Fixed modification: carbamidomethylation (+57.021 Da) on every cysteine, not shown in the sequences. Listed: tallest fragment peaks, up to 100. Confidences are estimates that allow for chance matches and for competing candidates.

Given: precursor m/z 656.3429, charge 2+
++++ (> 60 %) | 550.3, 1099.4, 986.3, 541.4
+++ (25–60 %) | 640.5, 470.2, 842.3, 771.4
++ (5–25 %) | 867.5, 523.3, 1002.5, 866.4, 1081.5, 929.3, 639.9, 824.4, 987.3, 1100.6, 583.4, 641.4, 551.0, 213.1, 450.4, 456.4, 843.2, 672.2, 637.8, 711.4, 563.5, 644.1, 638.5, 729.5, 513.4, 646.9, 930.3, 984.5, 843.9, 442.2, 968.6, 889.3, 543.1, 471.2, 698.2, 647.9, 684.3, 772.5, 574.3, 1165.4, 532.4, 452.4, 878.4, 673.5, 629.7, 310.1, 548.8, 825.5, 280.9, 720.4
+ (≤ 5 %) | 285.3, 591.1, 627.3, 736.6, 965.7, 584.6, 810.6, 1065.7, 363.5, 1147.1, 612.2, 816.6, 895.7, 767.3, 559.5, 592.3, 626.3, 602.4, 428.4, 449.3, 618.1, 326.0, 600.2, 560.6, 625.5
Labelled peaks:
310.1: y2 +YK
583.4: y4 +LC
640.5: y5 +G
771.4: y6 +M
842.3: y7 +A
929.3: y8 +S
986.3: y9 +G
1099.4: y10 +L
550.3: y10^2
213.1: b2 +LV
541.4: b6
672.2: b7 +M
729.5: b8 +G
1002.5: b10 +LC
456.4: y8-H2O^2
1081.5: y10-H2O
523.3: b6-H2O
711.4: b8-H2O
824.4: b9-H2O
984.5: b10-H2O
442.2: a5
470.2: y3 or b5
584.6: y4 iso1
641.4: y5 iso1
772.5: y6 iso1
825.5: b9-H2O iso1
843.2: y7 iso1
930.3: y8 iso1
987.3: y9 iso1
1100.6: y10 iso1
Match: LVLGSAMGLCYK
Reliability: almost certain
Formula: C58H98N14O16S2; Explained intensity: 69%; Neutral mass: 1310.671 Da

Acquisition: Derived from Oryza sativa. Proteins were proteolysed with trypsin. MS used: LTQ Orbitrap. Fragment masses are of low resolution, good to about 0.5 m/z.